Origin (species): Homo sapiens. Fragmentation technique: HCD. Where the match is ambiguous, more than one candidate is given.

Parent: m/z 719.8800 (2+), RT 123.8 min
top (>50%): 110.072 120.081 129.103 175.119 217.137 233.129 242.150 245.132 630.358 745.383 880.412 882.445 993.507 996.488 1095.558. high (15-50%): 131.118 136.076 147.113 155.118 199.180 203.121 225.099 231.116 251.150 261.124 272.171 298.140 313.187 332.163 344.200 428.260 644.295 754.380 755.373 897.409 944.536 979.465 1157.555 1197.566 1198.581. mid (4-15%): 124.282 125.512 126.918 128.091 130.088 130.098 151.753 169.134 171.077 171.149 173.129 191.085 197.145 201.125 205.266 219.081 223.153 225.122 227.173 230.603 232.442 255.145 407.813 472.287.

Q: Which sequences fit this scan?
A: IMVVNHDASSIPR
Probability: 0.99

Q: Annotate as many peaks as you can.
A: y1 (175.119); y2 (272.171); y4 (472.287); y6 (630.358); y7 (745.383); y8 (882.445); y9 (996.488); y10 (1095.558); b2 (245.132); b3 (344.200); y2-17 (255.145); y9-17 (979.465); a2 (217.137); VVN internal (313.187); immonium H (110.072)

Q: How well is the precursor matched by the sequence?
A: We calculate m/z 719.8772, so the error is +3.9 ppm.

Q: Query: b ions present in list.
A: b2 and b3.

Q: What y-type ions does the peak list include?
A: y1, y2, y4, y6, y7, y8, y9 and y10.